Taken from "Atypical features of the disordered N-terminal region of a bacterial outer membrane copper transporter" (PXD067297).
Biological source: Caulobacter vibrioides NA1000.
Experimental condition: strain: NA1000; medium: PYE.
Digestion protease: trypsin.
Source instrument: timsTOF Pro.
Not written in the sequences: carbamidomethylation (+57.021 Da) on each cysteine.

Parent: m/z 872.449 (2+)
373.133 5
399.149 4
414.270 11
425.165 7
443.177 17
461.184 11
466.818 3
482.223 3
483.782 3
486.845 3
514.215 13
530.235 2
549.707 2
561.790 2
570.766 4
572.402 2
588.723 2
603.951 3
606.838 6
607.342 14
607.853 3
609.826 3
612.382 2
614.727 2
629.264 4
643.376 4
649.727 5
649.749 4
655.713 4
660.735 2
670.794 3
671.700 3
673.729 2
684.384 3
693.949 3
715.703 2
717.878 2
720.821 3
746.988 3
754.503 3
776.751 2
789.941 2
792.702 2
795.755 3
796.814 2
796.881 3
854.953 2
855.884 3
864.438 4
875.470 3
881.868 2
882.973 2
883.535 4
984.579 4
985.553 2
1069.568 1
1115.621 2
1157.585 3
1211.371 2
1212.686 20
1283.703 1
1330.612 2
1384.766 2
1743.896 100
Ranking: {"(+42.01)-TDTTAPMTEALRPVAK": "99%"}
Calculated monoisotopic mass: 1742.8873 Da
Share of listed intensity explained: 58%
Backbone bonds with an ion: 8 of 15
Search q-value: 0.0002
Species: Caulobacter vibrioides
Neutral mass: 1742.883 Da
Order not shown by the fragments: T1-T3, A10-R12, P13-K16
Assignments: 1743.896 is prec | 1212.686 is y11 | 443.177 is b4-H2O | 514.215 is b5-H2O | 414.270 is y4 | 461.184 is b4 | 606.838 is y11^2 | 984.579 is y9 | 883.535 is y8 | 483.782 is y9-H2O^2 | 684.384 is y13-NH3^2 | 754.503 is y7 | 1384.766 is y13 | 1115.621 is y10 | 1330.612 is b12 | 1283.703 is y12